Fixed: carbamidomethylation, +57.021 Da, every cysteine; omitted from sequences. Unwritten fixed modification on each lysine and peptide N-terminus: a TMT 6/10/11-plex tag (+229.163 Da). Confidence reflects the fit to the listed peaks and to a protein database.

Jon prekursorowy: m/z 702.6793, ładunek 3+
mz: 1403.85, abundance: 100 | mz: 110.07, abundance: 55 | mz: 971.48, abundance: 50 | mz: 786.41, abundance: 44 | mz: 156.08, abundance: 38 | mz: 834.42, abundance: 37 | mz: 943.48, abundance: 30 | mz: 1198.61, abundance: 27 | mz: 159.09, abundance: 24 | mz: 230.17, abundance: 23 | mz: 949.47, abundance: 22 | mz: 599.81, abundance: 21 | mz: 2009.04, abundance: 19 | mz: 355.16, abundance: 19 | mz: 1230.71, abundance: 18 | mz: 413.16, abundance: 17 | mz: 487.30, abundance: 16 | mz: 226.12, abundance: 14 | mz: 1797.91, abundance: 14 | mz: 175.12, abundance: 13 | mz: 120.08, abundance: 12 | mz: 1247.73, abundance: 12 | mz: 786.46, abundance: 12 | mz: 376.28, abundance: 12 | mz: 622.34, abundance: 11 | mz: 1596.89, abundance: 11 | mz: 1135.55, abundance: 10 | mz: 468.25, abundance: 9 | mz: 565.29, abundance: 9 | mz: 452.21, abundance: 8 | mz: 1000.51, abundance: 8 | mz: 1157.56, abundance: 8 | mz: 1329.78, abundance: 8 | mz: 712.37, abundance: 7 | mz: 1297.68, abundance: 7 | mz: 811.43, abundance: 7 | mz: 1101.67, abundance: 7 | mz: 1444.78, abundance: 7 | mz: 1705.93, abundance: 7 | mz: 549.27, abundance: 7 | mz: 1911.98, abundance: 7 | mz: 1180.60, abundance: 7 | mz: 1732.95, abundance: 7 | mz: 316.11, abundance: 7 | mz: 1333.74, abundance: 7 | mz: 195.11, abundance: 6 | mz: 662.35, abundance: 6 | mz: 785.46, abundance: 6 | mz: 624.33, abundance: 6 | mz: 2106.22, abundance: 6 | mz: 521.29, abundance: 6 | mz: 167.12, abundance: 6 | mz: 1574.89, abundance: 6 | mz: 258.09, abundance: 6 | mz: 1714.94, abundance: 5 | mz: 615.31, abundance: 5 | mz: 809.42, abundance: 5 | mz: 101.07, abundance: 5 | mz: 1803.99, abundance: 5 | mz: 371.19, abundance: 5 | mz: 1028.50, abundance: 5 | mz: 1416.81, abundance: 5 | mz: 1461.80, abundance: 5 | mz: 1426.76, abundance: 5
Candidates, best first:
- YQTPDHWYPSDLQAR [0.99]
PTMs: only the fixed ones | Monoisotopic mass: 2105.0169 Da | Mass error: -0.4 ppm | Backbone bonds with an ion: 8 of 14 | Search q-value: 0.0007 | Observed mass: 2105.016 Da | Order not fixed by the main ion series: Y1-Q2, P4-D5, P9-D11, L12-A14
What each peak is: imm Q (101.07); imm H (110.07); imm W (159.09); y1 (175.12); tag ion (230.17); y4 (487.30); b2 (521.29); b3 (622.34); y7 (786.41); b5 (834.42); a6 (943.48); y8 (949.47); b6 (971.48); y9 (1135.55); b7 (1157.56)

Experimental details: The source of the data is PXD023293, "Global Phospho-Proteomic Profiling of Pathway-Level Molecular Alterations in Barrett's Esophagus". Origin (species): Homo sapiens. The sample: material: esophageal biopsy; multiplexed: Barrett's esophagus, paired adjacent normal and non-Barrett's control biopsies. The digestion used trypsin. Which instrument? Q Exactive HF-X. These are deconvoluted peaks, so an ion of higher charge, the precursor included, can appear at its 1+ m/z.